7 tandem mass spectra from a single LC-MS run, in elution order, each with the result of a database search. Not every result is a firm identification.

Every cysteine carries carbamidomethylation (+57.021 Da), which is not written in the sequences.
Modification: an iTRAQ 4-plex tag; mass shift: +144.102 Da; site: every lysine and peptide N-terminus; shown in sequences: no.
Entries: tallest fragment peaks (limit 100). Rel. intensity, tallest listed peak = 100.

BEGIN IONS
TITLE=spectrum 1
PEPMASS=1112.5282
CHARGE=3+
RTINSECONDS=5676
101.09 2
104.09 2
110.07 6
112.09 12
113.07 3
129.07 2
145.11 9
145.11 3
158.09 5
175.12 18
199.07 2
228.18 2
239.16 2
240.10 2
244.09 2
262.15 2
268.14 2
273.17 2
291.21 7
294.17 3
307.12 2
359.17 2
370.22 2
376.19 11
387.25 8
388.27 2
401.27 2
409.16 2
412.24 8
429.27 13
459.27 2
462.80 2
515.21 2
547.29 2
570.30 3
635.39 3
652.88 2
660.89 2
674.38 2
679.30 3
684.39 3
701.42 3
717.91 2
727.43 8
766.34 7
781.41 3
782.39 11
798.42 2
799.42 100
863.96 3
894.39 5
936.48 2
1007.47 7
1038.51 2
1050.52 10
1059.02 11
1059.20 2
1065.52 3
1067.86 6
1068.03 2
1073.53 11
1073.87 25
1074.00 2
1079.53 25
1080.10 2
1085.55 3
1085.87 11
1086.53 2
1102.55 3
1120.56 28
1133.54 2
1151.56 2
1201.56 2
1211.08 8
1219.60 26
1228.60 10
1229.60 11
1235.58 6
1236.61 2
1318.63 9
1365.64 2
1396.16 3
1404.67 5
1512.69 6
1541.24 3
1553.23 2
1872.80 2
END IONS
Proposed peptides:
1. QRPSADHRKS[+79.9663]YEFEDLLQSSSENSR as its M+1 isotope (99%)
Cleavages seen: 14 of 24; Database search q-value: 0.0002
Annotation:
175.12 → y1
262.15 → y2
376.19 → y3
679.30 → y6
766.34 → y7
894.39 → y8
1007.47 → y9
1120.56 → y10
1235.58 → y11
273.17 → b1
429.27 → b2
684.39 → b5
799.42 → b6
936.48 → b7
158.09 → y1-NH3
359.17 → y3-NH3
1102.55 → y10-H2O
1219.60 → y19-H3PO4²⁺
1404.67 → y23-H3PO4²⁺
412.24 → b2-NH3
781.41 → b6-H2O
782.39 → b6-NH3
674.38 → b9-NH3²⁺
1059.02 → b15-H3PO4²⁺
401.27 → a2
1079.53 → parent-H3PO4³⁺
244.09 → int(EN)
294.17 → int(HR)
110.07 → Imm-H
112.09 → Imm-R-NH3
145.11 → whole tag

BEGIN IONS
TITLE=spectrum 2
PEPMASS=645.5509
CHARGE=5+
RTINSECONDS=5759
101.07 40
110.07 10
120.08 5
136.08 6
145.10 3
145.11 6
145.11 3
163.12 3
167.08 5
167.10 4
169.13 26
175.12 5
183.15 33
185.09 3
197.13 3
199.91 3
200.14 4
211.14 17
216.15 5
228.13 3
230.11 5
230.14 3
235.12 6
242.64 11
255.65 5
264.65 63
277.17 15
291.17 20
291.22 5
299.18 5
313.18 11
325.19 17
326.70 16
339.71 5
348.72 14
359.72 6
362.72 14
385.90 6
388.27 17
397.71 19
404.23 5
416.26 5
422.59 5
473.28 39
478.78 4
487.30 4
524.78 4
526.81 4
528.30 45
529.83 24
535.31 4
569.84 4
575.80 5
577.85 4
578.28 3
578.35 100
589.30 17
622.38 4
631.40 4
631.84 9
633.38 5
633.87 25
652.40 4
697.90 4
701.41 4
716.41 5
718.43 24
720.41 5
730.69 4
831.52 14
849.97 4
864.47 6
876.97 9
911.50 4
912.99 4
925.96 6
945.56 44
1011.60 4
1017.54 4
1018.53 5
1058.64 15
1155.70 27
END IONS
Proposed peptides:
1. RGTS[+79.9663]PVTQVKDETTAQPLNLSSRPK as its M+1 isotope (90%)
Cleavages seen: 9 of 24; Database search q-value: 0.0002
Annotation:
291.22 → y1
388.27 → y2
631.40 → y4
718.43 → y5
359.72 → y5²⁺
831.52 → y6
416.26 → y6²⁺
945.56 → y7
473.28 → y7²⁺
1058.64 → y8
529.83 → y8²⁺
1155.70 → y9
578.35 → y9²⁺
385.90 → y9³⁺
230.14 → b3²⁺
701.41 → y5-NH3
569.84 → y9-NH3²⁺
633.38 → y10-H2O²⁺
633.87 → y10-NH3²⁺
528.30 → b4-H3PO4
264.65 → b4-H3PO4²⁺
313.18 → b5-H3PO4²⁺
362.72 → b6-H3PO4²⁺
720.41 → b11-H3PO4²⁺
925.96 → b14-H2O²⁺
169.13 → int(PV-CO)
183.15 → int(PL-CO)
197.13 → int(PV)
200.14 → int(QV-CO)
211.14 → int(PL)
228.13 → int(QV)
230.11 → int(TQ)
325.19 → int(PLN)
487.30 → int(VKD)
101.07 → Imm-Q
145.11 → whole tag

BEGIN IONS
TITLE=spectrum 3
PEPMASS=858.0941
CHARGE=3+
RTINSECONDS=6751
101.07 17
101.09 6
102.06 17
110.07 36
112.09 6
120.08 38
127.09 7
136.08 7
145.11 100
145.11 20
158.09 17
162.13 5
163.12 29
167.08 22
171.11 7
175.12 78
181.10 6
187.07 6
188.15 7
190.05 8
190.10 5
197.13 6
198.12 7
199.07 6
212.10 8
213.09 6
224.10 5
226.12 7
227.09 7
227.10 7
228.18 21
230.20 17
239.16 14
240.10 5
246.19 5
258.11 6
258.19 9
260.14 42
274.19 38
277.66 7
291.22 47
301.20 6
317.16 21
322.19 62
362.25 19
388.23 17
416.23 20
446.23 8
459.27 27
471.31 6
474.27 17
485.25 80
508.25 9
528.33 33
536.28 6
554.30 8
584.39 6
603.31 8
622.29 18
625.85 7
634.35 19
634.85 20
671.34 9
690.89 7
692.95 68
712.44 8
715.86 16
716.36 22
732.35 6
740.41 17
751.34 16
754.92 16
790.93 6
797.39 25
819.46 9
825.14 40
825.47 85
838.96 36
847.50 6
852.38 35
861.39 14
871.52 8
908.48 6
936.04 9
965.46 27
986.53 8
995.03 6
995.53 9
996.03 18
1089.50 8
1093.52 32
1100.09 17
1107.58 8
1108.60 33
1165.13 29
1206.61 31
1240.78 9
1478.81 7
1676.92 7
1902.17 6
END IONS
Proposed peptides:
1. N[+0.9840]GVS[+79.9663]PTNPTKLQITENGEFR as its M+1 isotope (90%)
Cleavages seen: 15 of 19
Annotation:
175.12 → y1
322.19 → y2
226.12 → y3²⁺
508.25 → y4
622.29 → y5
852.38 → y7
965.46 → y8
1093.52 → y9
1206.61 → y10
1478.81 → y11
1676.92 → y13
838.96 → y13²⁺
995.03 → y16²⁺
260.14 → b1
317.16 → b2
416.23 → b3
158.09 → y1-NH3
1107.58 → y19-H3PO4²⁺
485.25 → b4-H3PO4
797.39 → b7-H3PO4
634.35 → b10-H3PO4²⁺
690.89 → b11-H3PO4²⁺
754.92 → b12-H3PO4²⁺
388.23 → a3
471.31 → int(PTK)
584.39 → int(PTKL)
712.44 → int(PTKLQ)
101.07 → Imm-Q
102.06 → Imm-E
112.09 → Imm-R-NH3
120.08 → Imm-F
145.11 → whole tag
634.85 → b10-H3PO4²⁺+i
995.53 → y16²⁺+i
996.03 → y16²⁺+2i

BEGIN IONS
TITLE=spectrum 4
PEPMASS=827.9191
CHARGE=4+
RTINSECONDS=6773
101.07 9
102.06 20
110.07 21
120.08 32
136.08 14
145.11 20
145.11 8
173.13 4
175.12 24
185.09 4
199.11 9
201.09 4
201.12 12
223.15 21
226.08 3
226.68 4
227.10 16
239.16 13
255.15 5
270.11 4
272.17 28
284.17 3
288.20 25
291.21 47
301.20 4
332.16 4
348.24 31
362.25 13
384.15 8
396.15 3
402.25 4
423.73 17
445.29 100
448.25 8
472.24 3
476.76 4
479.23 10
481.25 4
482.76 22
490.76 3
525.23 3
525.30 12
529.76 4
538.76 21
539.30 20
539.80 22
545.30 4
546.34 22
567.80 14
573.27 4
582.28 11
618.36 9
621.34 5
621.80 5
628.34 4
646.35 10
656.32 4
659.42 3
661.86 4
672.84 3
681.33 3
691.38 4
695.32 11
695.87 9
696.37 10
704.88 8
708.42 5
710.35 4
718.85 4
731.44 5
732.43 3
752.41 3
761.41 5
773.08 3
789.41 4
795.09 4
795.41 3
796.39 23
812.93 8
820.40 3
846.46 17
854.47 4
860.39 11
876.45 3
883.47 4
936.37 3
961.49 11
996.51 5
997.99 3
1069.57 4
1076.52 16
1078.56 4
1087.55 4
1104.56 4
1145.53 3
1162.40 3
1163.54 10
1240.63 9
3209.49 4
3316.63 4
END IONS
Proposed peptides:
1. RSMVLDDDSPEIYKTVSQES[+79.9663]LTPGK as its M+1 isotope (60%)
2. RSMVLDDDSPEIYKTVS[+79.9663]QESLTPGK as its M+1 isotope (30%)
3. RSMVLDDDSPEIYKT[+79.9663]VSQESLTPGK as its M+1 isotope (5%)
Annotation for the first candidate:
291.21 → y1
348.24 → y2
445.29 → y3
223.15 → y3²⁺
546.34 → y4
659.42 → y5
618.36 → b4
731.44 → b5
846.46 → b6
423.73 → b6²⁺
961.49 → b7
481.25 → b7²⁺
1076.52 → b8
538.76 → b8²⁺
1163.54 → b9
582.28 → b9²⁺
695.32 → b11²⁺
812.93 → y12-H2O²⁺
854.47 → y13-H3PO4²⁺
472.24 → b7-H2O²⁺
529.76 → b8-H2O²⁺
1145.53 → b9-H2O
573.27 → b9-H2O²⁺
621.80 → b10-H2O²⁺
1104.56 → b17-NH3²⁺
173.13 → int(TV-CO)
185.09 → int(SP)
199.11 → int(TP)
201.12 → int(TV)
227.10 → int(PE)
101.07 → Imm-Q
102.06 → Imm-E
136.08 → Imm-Y
145.11 → whole tag

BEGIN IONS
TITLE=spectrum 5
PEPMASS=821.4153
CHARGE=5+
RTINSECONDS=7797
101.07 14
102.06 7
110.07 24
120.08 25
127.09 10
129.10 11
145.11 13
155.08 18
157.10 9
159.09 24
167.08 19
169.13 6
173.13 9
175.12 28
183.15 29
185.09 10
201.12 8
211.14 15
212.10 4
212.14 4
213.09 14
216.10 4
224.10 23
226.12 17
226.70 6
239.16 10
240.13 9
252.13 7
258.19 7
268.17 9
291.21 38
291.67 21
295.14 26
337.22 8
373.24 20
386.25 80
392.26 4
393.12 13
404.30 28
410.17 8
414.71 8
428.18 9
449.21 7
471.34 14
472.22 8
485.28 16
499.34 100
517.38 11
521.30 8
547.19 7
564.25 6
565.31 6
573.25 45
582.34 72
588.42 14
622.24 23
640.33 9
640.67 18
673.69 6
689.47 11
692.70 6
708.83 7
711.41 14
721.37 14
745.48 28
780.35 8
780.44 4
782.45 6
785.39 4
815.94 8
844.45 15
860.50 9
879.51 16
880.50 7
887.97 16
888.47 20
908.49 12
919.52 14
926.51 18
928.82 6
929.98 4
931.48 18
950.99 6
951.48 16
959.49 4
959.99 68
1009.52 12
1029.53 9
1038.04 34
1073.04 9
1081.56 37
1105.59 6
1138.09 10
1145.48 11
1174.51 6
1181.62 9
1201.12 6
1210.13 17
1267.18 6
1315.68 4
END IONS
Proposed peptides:
1. IQIPDSQPQS[+79.9663]PGPLGSLSGVGSSGGLSNRNEDNALKR as its M+2 isotope (75%)
2. IQIPDSQPQ[+0.9840]S[+79.9663]PGPLGSLSGVGSSGGLSNRNEDNALKR as its M+1 isotope (20%)
Annotation for the first candidate:
175.12 → y1
745.48 → y5
373.24 → y5²⁺
860.50 → y6
815.94 → y13²⁺
844.45 → y14²⁺
887.97 → y15²⁺
931.48 → y16²⁺
959.99 → y17²⁺
640.33 → y17³⁺
1009.52 → y18²⁺
1038.04 → y19²⁺
1081.56 → y20²⁺
721.37 → y20³⁺
1138.09 → y21²⁺
1181.62 → y22²⁺
1210.13 → y23²⁺
258.19 → b1
386.25 → b2
499.34 → b3
711.41 → b5
926.51 → b7
950.99 → y17-H2O²⁺
951.48 → y17-NH3²⁺
1029.53 → y19-NH3²⁺
1073.04 → y20-NH3²⁺
1201.12 → y23-H2O²⁺
780.44 → b6-H2O
908.49 → b7-H2O
471.34 → a3
127.09 → int(PG-CO)
129.10 → int(GV-CO)
155.08 → int(PG)
157.10 → int(GV)
173.13 → int(SL-CO)
183.15 → int(IP-CO)
185.09 → int(PD-CO)
201.12 → int(SL)
211.14 → int(IP)
213.09 → int(PD)
216.10 → int(SQ)
226.12 → int(QP)
252.13 → int(PGP)
268.17 → int(GPL)
393.12 → int(PQS[+79.9663])
428.18 → int(PDSQ)
547.19 → int(PQS[+79.9663]PG)
101.07 → Imm-Q
102.06 → Imm-E
145.11 → whole tag
640.67 → y17³⁺+i
888.47 → y15²⁺+i

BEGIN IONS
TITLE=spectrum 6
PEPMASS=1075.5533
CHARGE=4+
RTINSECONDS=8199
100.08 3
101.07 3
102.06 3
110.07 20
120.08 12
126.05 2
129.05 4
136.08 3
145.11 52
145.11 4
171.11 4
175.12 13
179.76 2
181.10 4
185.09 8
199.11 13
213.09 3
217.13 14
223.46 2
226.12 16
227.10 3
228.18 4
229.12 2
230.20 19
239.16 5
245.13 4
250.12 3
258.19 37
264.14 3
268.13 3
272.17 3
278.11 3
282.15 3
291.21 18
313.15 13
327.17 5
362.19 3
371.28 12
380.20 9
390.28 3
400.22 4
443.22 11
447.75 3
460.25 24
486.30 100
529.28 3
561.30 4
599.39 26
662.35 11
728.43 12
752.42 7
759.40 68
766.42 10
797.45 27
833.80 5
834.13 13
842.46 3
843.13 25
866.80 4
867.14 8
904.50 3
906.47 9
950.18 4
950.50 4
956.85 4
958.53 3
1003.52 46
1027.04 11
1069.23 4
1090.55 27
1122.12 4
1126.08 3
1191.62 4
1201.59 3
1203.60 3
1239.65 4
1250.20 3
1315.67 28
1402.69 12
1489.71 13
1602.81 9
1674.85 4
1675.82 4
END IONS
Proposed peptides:
1. LIDLES[+79.9663]PTPESQKNFKFHALSSPQSPFPTTPTSR as its M+2 isotope (50%)
2. LIDLES[+79.9663]PTPESQKN[+0.9840]FKFHALSSPQSPFPTTPTSR as its M+1 isotope (30%)
3. LIDLES[+79.9663]PTPESQ[+0.9840]KNFKFHALSSPQSPFPTTPTSR as its M+1 isotope (10%)
Annotation for the first candidate:
175.12 → y1
460.25 → y4
561.30 → y5
662.35 → y6
759.40 → y7
380.20 → y7²⁺
906.47 → y8
1003.52 → y9
1090.55 → y10
1315.67 → y12
1402.69 → y13
1602.81 → y15
258.19 → b1
371.28 → b2
486.30 → b3
599.39 → b4
728.43 → b5
443.22 → y4-NH3
1201.59 → y11-NH3
797.45 → b6-H3PO4
230.20 → a1
171.11 → int(PT-CO)
181.10 → int(PT-H2O)
185.09 → int(SP)
199.11 → int(PT)
217.13 → int(PF-CO)
226.12 → int(PQ)
227.10 → int(PE)
229.12 → int(ID)
245.13 → int(PF)
313.15 → int(SPQ)
101.07 → Imm-Q
102.06 → Imm-E
110.07 → Imm-H
120.08 → Imm-F
145.11 → whole tag

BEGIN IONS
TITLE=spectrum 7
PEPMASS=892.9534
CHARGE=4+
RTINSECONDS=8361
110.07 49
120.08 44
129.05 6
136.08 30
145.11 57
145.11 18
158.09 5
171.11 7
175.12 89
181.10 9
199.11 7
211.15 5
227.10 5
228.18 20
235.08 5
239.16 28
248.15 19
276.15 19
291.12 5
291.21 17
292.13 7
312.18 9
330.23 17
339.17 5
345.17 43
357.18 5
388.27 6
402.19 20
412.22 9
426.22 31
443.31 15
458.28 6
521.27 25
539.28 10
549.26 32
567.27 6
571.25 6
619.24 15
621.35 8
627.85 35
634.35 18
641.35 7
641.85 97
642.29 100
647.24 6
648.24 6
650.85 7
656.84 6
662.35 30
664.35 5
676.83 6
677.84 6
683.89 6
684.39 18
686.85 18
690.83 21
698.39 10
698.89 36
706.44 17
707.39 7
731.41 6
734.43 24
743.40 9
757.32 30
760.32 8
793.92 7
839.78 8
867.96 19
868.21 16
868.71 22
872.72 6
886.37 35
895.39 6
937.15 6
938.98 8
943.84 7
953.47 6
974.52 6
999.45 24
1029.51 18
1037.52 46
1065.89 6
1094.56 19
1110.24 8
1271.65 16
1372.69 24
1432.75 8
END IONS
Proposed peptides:
1. MS[+79.9663]GFIYQGKLPTTGMTITKLEDSENHR as its M+2 isotope (99%)
Cleavages seen: 16 of 26; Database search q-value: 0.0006
Annotation:
175.12 → y1
312.18 → y2
426.22 → y3
642.29 → y5
757.32 → y6
886.37 → y7
999.45 → y8
1271.65 → y9
1372.69 → y10
686.85 → y10²⁺
743.40 → y11²⁺
793.92 → y12²⁺
1037.52 → y17²⁺
276.15 → b1
647.24 → b4
760.32 → b5
690.83 → b9²⁺
158.09 → y1-NH3
677.84 → y10-H2O²⁺
345.17 → b2-H3PO4
402.19 → b3-H3PO4
549.26 → b4-H3PO4
662.35 → b5-H3PO4
953.47 → b7-H3PO4
641.85 → b9-H3PO4²⁺
698.39 → b10-H3PO4²⁺
248.15 → a1
619.24 → a4
867.96 → parent-H3PO4⁴⁺
171.11 → int(PT-CO)
181.10 → int(PT-H2O)
199.11 → int(PT)
211.15 → int(LP)
292.13 → int(YQ)
330.23 → int(GK)
357.18 → int(PTTG)
443.31 → int(GKL)
458.28 → int(QGK)
621.35 → int(YQGK)
110.07 → Imm-H
120.08 → Imm-F
136.08 → Imm-Y
145.11 → whole tag
648.24 → b4+i
698.89 → b10-H3PO4²⁺+i
868.21 → parent-H3PO4⁴⁺+i

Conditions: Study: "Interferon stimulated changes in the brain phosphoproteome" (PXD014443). Derived from Mus musculus. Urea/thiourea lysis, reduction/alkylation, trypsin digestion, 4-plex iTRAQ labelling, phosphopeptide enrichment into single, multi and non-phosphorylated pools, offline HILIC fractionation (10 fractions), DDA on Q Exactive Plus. Recorded for this sample: material: primary astrocytes; extract: singly phosphorylated peptides; fraction: 2. Cleaved with trypsin.